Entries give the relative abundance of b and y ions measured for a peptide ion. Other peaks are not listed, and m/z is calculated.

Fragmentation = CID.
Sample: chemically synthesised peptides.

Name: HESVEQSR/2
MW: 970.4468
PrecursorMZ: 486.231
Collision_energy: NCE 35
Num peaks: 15
175.12 31 y1
227.11 12 b4++
260.13 13 y4++
262.15 16 y2
267.11 52 b2
353.18 7 y6++
354.14 17 b3
390.21 59 y3
519.25 100 y4
582.25 23 b5
618.32 51 y5
705.35 72 y6
710.31 17 b6
797.34 16 b7
834.40 28 y7

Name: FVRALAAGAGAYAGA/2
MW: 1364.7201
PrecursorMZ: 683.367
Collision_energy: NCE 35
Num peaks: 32
218.11 3 y3
247.14 1 b2
365.22 1 b7++
381.18 12 y4
403.25 6 b3
429.25 5 b9++
452.21 6 y5
457.76 5 b10++
474.28 5 b4
493.28 14 b11++
509.24 12 y6
574.81 45 b12++
580.27 13 y7
587.37 33 b5
610.33 56 b13++
637.29 30 y8
638.84 100 b14++
658.40 25 b6
708.33 22 y9
729.44 26 b7
779.37 19 y10
786.46 12 b8
857.50 27 b9
892.45 4 y11
914.52 10 b10
963.49 5 y12
985.56 41 b11
1119.59 4 y13
1148.62 28 b12
1218.66 1 y14
1219.66 4 b13
1276.68 1 b14

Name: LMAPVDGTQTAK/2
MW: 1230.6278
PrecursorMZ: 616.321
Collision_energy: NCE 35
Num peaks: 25
218.15 1 y2
245.13 26 b2
303.17 1 y6++
316.17 20 b3
319.20 1 y3
410.21 1 y8++
413.22 1 b4
447.26 1 y4
458.74 70 y9++
494.26 100 y10++
512.29 5 b5
548.30 2 y5
559.78 5 y11++
605.33 11 y6
627.32 4 b6
684.34 2 b7
720.35 12 y7
785.39 1 b8
819.42 6 y8
913.44 1 b9
916.47 100 y9
987.51 46 y10
1014.49 9 b10
1085.53 2 b11
1118.55 1 y11

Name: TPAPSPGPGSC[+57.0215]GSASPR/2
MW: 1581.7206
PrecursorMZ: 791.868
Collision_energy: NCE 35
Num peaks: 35
270.14 3 b3
272.17 2 y2
359.20 2 y3
367.20 1 b4
411.18 1 y8++
430.24 1 y4
454.23 6 b5
488.22 11 y10++
517.27 5 y5
551.28 1 b6
565.26 100 y12++
574.29 4 y6
608.77 11 y13++
657.30 59 y14++
692.82 42 y15++
705.36 1 b8
734.33 5 y7
741.34 9 y16++
762.38 1 b9
821.36 3 y8
849.41 1 b10
878.38 2 y9
975.43 12 y10
1009.44 1 b11
1032.45 6 y11
1066.46 1 b12
1129.51 39 y12
1153.49 1 b13
1216.54 7 y13
1224.53 1 b14
1311.56 1 b15
1313.59 15 y14
1384.63 5 y15
1408.62 1 b16
1481.68 1 y16